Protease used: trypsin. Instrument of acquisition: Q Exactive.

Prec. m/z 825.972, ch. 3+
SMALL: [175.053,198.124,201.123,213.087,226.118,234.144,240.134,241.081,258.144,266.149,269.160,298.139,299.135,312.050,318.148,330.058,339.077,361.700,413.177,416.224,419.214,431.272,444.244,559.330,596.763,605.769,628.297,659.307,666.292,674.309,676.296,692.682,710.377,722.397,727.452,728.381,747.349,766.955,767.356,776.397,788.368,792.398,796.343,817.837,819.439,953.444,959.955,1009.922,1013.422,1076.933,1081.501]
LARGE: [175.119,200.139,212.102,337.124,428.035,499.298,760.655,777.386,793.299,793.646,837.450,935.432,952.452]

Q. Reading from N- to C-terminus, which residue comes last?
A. Arginine (R)

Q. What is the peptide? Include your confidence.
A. KSLDS(ph)DES(ph)EDEEDDYQQKR
Confidence: probable, 90%
Also possible: KS(ph)LDSDES(ph)EDEEDDYQQKR, outside chance, 5%

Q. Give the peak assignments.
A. 175.119 -> y1 | 198.124 -> b2-H2O | 361.700 -> y5++ | 419.214 -> y6++ | 431.272 -> y3 | 444.244 -> b4 | 559.330 -> y4 | 596.763 -> y9-H2O++ | 605.769 -> y9++ | 628.297 -> b6-H3PO4 | 722.397 -> y5 | 952.452 -> y7

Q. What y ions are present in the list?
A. y1, y3, y4, y5, y6, y7 and y9.

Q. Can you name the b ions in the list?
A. b4.

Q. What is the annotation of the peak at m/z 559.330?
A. Ion: y4. m/z: 559.330. Corresponds to the last 4 residues (QQKR), charge 1+.

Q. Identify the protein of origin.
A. PDGFA associated protein 1 (PDAP1, F7BKG0, Macaca mulatta), residues 66 to 84.